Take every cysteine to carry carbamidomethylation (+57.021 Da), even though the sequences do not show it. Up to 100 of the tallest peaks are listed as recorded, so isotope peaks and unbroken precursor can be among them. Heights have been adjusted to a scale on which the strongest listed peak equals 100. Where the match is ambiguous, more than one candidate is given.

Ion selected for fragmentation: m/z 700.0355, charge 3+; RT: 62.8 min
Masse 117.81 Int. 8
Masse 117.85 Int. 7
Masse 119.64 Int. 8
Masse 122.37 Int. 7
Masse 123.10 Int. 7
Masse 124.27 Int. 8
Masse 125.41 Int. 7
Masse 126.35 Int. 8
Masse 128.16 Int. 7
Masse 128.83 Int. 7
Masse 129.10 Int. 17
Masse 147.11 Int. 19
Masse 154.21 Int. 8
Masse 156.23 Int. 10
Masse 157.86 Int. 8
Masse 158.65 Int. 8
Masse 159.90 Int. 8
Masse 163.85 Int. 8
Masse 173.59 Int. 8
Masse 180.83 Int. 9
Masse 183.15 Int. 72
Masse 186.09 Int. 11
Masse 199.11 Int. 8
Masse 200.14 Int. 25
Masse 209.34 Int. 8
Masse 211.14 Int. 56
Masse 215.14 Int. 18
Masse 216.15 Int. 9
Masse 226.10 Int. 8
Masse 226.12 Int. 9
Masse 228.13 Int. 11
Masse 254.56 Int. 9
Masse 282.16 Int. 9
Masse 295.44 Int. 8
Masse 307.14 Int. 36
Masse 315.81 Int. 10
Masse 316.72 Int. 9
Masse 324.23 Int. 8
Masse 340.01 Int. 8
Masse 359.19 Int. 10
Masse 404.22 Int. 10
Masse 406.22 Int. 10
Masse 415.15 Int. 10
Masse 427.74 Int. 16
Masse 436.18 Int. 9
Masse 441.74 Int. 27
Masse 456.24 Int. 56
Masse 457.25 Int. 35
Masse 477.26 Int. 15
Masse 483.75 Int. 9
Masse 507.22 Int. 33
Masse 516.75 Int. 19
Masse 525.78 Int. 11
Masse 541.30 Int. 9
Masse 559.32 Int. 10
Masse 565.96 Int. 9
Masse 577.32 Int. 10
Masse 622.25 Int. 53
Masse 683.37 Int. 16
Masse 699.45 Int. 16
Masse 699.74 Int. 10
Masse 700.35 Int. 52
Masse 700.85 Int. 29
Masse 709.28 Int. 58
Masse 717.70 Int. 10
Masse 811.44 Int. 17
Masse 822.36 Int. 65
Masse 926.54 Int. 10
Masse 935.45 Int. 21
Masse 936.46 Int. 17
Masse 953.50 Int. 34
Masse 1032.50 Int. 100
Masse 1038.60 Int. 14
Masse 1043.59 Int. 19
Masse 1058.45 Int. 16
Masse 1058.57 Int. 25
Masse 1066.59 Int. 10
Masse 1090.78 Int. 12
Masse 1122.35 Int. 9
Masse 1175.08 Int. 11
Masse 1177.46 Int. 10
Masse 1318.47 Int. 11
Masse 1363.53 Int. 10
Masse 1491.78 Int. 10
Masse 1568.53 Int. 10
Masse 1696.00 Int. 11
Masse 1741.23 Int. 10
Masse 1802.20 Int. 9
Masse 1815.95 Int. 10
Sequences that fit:
#1 TPDKLQQAALPLLSN[+0.9840]AECK (confidence 99%)
PTMs: deamidation on N15; Molecular formula: C90H152N24O31S; Error: +3.4 ppm; Intensity explained: 47%; Bonds covered: 14 of 18; Neutral mass: 2097.085 Da
Annotation: 129.10 y1-H2O, 147.11 y1, 183.15 LP-CO internal, 199.11 b2, 211.14 LP internal, 307.14 y2, 324.23 LPL internal, 406.22 b7(2+), 436.18 y3, 441.74 b8(2+), 477.26 b9(2+), 507.22 y4, 516.75 y9(2+), 622.25 y5, 683.37 b6, 709.28 y6, 811.44 b7, 822.36 y7, 935.45 y8, 953.50 b9, 1032.50 y9, 1038.60 a10, 1066.59 b10

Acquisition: Species of origin: Homo sapiens. The sample: clinical group: histologically normal; time: adult; material: pancreas; extract: basic reversed-phase peptide fractionation; method: basic reversed-phase fractionation, LTQ Orbitrap Elite; fraction: 15. Proteins were proteolysed with trypsin. Fragmentation = HCD.